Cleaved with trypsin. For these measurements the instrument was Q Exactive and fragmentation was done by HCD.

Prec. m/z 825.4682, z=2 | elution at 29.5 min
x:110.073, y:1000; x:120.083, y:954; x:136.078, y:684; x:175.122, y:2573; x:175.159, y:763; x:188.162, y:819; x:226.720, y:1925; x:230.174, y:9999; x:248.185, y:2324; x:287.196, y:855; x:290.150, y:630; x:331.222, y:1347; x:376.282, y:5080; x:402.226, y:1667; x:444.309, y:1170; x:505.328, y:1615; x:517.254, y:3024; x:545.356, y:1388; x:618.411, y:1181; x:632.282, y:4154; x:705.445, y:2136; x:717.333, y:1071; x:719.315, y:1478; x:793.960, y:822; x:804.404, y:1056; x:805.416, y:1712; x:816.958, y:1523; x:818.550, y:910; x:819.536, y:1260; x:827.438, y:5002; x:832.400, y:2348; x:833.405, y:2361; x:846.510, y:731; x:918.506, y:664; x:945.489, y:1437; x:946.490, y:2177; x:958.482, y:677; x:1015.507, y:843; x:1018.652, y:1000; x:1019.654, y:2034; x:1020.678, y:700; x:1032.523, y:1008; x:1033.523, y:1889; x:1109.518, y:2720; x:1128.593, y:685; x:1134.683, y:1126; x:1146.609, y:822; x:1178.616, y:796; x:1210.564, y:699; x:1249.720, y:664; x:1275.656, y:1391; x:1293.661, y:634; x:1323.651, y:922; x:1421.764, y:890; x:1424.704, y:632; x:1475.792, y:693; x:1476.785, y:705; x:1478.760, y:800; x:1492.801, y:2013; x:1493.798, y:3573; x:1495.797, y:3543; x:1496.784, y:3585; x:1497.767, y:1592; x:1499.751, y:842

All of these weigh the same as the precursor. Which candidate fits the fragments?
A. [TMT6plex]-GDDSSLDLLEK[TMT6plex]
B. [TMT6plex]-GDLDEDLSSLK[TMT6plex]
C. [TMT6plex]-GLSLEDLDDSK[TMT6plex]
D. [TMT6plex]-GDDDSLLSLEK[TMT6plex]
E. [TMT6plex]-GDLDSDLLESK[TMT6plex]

[TMT6plex]-GDDDSLLSLEK[TMT6plex], choice D. How many b and y ions match? 9 for A, 3 for B, 2 for C, 13 for D and 8 for E.

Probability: 99%
Annotation: 230.174 intact tag, 287.196 b1, 376.282 y1, 402.226 b2, 505.328 y2, 517.254 b3, 618.411 y3, 632.282 b4, 705.445 y4, 719.315 b5, 804.404 a6, 816.958 precursor-NH3 2+, 832.400 b6, 833.405 b6 M+1, 945.489 b7, 1018.652 y7, 1032.523 b8